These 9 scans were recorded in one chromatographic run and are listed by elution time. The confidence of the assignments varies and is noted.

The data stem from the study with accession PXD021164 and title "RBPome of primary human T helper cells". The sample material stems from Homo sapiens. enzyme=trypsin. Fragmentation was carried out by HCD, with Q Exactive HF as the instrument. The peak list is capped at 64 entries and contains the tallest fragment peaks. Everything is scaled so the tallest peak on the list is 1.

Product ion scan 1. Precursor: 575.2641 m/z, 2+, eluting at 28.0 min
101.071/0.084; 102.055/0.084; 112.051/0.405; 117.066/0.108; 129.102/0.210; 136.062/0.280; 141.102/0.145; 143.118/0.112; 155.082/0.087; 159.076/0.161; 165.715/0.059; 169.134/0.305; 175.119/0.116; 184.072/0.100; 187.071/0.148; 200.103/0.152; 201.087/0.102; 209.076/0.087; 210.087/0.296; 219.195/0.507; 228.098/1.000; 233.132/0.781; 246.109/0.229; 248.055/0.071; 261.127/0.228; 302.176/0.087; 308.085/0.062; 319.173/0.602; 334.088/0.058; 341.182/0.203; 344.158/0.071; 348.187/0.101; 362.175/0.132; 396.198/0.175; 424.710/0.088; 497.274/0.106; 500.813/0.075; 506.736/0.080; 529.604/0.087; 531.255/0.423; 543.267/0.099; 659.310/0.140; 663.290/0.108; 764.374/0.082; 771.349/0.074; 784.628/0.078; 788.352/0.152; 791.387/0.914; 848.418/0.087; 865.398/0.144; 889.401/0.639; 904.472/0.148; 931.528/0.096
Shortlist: no reliable match
Measured neutral mass: 1148.514 Da

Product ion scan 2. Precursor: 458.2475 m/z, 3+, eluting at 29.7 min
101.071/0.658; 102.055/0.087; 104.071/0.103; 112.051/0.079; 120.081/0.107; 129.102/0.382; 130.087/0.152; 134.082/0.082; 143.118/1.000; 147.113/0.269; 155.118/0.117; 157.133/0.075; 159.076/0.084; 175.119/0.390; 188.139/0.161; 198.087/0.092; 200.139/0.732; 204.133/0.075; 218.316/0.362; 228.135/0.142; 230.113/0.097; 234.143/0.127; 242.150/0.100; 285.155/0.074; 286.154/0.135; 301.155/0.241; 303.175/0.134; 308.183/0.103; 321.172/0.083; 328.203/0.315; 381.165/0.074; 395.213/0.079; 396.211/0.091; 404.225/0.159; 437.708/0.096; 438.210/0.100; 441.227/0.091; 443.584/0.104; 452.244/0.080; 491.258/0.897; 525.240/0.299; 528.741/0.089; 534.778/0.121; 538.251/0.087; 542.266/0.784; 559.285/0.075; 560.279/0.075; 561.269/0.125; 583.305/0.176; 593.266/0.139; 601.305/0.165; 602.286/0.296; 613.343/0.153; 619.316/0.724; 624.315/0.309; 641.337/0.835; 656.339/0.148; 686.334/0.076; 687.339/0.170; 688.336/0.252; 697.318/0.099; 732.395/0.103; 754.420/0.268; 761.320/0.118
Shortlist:
1) (+57.02)-QRAEVLQSTQR (prob. 50%)
2) QRAE(+57.02)VLQSTQR (prob. 20%)
Measured neutral mass: 1371.721 Da
Fragment ions for the leading candidate:
175.119: y1 +R
303.175: y2 +Q
404.225: y3 +T
491.258: y4 +S
619.316: y5 +Q
732.395: y6 +L
542.266: b4
641.337: b5 +V
321.172: b5^2
754.420: b6 +L
286.154: y2-NH3
601.305: y5-H2O
602.286: y5-NH3
301.155: y5-H2O^2
395.213: b3-H2O
525.240: b4-NH3
624.315: b5-NH3
613.343: a5
452.244: precursor-H2O^3
230.113: internal TQ
242.150: internal LQ
101.071: Q immonium
102.055: E immonium

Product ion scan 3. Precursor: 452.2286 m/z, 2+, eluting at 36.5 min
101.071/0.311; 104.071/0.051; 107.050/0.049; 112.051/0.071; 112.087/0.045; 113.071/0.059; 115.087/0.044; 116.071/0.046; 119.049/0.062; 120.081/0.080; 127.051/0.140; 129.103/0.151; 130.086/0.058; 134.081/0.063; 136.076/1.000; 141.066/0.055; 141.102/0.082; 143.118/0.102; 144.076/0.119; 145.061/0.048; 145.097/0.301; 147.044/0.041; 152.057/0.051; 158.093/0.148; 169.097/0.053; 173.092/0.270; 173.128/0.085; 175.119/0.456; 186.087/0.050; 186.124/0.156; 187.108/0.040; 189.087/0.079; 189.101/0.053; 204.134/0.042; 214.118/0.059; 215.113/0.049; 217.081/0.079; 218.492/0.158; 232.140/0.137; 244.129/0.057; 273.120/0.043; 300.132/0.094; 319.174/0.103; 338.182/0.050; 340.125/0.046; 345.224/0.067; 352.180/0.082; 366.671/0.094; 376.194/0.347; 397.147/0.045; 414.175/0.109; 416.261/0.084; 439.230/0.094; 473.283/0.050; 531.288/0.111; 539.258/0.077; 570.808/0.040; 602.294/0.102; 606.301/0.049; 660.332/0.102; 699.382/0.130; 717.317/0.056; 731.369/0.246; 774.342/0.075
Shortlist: unknown
Measured neutral mass: 902.443 Da

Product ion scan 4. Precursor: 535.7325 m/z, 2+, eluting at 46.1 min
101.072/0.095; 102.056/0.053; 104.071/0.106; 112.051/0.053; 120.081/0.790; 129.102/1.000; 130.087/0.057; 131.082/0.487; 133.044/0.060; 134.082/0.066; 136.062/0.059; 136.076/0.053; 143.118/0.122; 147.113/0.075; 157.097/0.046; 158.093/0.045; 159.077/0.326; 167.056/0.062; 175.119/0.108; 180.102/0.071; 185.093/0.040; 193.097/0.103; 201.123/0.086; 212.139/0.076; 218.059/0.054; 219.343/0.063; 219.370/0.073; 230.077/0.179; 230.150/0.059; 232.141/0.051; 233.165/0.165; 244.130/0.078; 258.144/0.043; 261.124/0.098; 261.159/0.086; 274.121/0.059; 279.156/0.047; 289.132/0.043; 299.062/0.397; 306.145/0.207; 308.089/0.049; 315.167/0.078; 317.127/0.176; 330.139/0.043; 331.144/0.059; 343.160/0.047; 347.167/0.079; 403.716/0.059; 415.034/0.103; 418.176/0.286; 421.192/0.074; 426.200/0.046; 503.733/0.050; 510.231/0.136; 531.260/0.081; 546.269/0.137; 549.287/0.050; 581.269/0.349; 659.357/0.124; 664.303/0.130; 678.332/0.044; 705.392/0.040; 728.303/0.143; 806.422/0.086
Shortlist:
1) GGDLM(+15.99)AYD(+57.02)R (prob. 75%)
Measured neutral mass: 1069.450 Da
Fragment ions:
175.119: y1 +R
347.167: y2 +D(+57.02)
510.231: y3 +Y
581.269: y4 +A
728.303: y5 +M(+15.99)
230.077: b3 +GGD
343.160: b4 +L
158.093: y1-NH3
330.139: y2-NH3
664.303: y5-CH4SO
426.200: b5-CH4SO
315.167: a4
503.733: precursor-CH4SO^2
136.076: Y immonium

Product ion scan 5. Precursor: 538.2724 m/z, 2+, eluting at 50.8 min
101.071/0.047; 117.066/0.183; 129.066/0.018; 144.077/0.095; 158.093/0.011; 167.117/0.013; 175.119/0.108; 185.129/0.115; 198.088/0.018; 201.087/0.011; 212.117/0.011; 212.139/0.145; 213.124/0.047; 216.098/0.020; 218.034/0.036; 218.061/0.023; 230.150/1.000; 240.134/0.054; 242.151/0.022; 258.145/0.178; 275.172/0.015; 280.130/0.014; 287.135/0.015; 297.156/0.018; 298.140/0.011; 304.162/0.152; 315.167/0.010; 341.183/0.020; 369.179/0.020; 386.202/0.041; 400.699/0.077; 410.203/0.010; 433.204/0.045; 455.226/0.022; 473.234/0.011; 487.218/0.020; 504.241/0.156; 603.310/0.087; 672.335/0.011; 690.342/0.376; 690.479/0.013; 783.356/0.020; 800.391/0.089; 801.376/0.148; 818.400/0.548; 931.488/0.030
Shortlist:
1) (+57.02)-SLQSVAEER (prob. 80%)
Measured neutral mass: 1074.530 Da
Fragment ions:
175.119: y1 +R
304.162: y2 +E
433.204: y3 +E
504.241: y4 +A
603.310: y5 +V
690.342: y6 +S
818.400: y7 +Q
931.488: y8 +L
258.145: b2 +(+57.02)-SL
386.202: b3 +Q
473.234: b4 +S
158.093: y1-NH3
287.135: y2-NH3
487.218: y4-NH3
672.335: y6-H2O
800.391: y7-H2O
801.376: y7-NH3
400.699: y7-H2O^2
240.134: b2-H2O
369.179: b3-NH3
455.226: b4-H2O
117.066: a1
230.150: a2
198.088: internal QS-H2O
201.087: internal AE
216.098: internal QS
242.151: internal LQ
297.156: internal QSV-H2O
315.167: internal QSV
101.071: Q immonium

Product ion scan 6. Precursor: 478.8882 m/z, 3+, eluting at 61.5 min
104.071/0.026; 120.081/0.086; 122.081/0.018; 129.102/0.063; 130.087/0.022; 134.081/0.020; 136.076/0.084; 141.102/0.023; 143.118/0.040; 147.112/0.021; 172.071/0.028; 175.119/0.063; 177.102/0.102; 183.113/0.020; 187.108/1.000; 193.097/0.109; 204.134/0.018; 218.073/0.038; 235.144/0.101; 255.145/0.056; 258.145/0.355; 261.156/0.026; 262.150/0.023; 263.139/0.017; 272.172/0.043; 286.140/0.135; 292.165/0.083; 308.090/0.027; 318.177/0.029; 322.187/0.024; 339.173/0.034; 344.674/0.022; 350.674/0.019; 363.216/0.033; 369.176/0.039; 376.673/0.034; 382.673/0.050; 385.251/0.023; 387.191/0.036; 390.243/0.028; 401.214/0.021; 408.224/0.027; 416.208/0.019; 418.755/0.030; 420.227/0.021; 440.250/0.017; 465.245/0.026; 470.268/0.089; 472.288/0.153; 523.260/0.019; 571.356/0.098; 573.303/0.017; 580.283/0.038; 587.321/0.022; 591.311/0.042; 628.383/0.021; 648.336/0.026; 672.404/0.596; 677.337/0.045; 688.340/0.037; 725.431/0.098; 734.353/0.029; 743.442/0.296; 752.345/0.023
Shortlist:
1) (+57.02)-GGGGNFGPGPGSNFR (prob. 35%)
Measured neutral mass: 1433.643 Da
Fragment ions:
175.119: y1 +R
322.187: y2 +F
523.260: y4 +SN
580.283: y5 +G
677.337: y6 +P
339.173: y6^2
734.353: y7 +G
416.208: y8^2 +P
172.071: b2 +(+57.02)-GG
120.081: F immonium

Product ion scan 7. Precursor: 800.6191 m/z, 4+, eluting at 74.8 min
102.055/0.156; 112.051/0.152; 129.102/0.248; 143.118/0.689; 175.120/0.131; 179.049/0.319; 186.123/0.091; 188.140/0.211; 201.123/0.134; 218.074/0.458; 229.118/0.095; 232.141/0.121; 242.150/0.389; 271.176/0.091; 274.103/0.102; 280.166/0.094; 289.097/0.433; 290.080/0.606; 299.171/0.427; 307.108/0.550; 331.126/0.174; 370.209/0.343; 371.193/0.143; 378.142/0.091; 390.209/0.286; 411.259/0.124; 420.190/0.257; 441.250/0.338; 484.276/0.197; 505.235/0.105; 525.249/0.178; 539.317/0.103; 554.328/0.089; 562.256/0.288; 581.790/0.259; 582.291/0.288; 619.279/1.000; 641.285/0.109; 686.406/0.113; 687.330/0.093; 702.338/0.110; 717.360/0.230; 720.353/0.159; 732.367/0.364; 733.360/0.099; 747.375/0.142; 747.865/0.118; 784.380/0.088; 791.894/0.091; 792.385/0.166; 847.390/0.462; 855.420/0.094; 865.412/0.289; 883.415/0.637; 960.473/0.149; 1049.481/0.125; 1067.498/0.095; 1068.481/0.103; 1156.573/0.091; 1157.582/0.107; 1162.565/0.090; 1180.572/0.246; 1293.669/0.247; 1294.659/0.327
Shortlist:
1) (+57.02)-LQAALDDEEAGGRPAM(+15.99)EPGNGSLDLGGDSAGR (prob. 30%)
2) (+57.02)-LQAALDDEEAGGRPAMEP(+15.99)GNGSLDLGGDSAGR (prob. 5%)
Measured neutral mass: 3198.447 Da
Fragment ions for the leading candidate:
175.120: y1 +R
232.141: y2 +G
390.209: y4 +SA
505.235: y5 +D
562.256: y6 +G
619.279: y7 +G
732.367: y8 +L
847.390: y9 +D
960.473: y10 +L
299.171: b2 +(+57.02)-LQ
370.209: b3 +A
441.250: b4 +A
554.328: b5 +L
784.380: b7 +DD
1068.481: b21-NH3^2
143.118: a1
271.176: a2
274.103: internal DSA
331.126: internal GDSA
371.193: internal AALD
102.055: E immonium

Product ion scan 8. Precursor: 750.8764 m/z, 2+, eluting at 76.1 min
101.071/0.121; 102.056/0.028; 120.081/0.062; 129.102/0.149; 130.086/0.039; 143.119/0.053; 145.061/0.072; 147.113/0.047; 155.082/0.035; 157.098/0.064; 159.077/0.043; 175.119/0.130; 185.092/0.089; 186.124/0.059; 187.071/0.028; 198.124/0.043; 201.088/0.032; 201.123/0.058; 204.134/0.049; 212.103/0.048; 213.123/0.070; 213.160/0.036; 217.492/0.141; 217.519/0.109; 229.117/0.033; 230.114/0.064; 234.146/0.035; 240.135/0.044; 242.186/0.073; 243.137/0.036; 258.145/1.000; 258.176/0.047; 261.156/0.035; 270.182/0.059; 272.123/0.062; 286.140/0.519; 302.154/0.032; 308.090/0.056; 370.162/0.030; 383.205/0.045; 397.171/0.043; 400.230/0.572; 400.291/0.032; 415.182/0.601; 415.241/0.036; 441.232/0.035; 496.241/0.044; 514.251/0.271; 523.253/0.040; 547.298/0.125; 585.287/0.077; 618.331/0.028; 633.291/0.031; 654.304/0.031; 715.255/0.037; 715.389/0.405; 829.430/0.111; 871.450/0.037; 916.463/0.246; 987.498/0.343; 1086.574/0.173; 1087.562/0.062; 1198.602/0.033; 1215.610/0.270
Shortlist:
1) D(+57.02)IEVASNPAFPQR (prob. 35%)
2) (+57.02)-DIEVASNPAFPQR (prob. 35%)
Measured neutral mass: 1499.738 Da
Fragment ions for the leading candidate:
175.119: y1 +R
400.230: y3 +PQ
547.298: y4 +F
618.331: y5 +A
715.389: y6 +P
829.430: y7 +N
916.463: y8 +S
987.498: y9 +A
1086.574: y10 +V
1215.610: y11 +E
286.140: b2 +D(+57.02)I
415.182: b3 +E
514.251: b4 +V
585.287: b5 +A
383.205: y3-NH3
397.171: b3-H2O
496.241: b4-H2O
654.304: b6-H2O
145.061: a1
258.145: a2
159.077: internal AS
201.123: internal EV-CO
212.103: internal NP
229.117: internal EV
101.071: Q immonium
102.056: E immonium
120.081: F immonium

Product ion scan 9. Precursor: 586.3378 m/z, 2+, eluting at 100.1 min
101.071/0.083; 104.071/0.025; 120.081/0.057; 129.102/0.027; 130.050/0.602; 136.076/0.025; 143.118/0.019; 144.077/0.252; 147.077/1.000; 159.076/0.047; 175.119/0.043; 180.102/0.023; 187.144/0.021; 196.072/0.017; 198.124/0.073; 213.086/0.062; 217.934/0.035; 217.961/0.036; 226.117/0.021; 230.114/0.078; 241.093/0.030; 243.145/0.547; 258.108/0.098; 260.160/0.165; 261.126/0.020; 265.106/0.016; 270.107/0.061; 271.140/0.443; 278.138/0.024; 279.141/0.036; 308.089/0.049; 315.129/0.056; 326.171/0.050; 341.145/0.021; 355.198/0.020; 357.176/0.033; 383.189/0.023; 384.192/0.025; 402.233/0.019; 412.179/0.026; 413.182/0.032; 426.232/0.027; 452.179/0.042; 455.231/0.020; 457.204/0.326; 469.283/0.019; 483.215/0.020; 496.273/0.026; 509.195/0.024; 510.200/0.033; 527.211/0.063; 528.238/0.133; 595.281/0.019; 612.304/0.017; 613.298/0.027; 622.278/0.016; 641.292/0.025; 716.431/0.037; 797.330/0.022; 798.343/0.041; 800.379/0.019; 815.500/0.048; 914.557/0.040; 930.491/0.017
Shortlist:
1) (+57.02)-AEVVSLLLDR (prob. 20%)
2) AE(+57.02)VVSLLLDR (prob. 5%)
Measured neutral mass: 1170.661 Da
Fragment ions for the leading candidate:
175.119: y1 +R
716.431: y6
815.500: y7 +V
914.557: y8 +V
258.108: b2 +(+57.02)-AE
357.176: b3 +V
101.071: a1
230.114: a2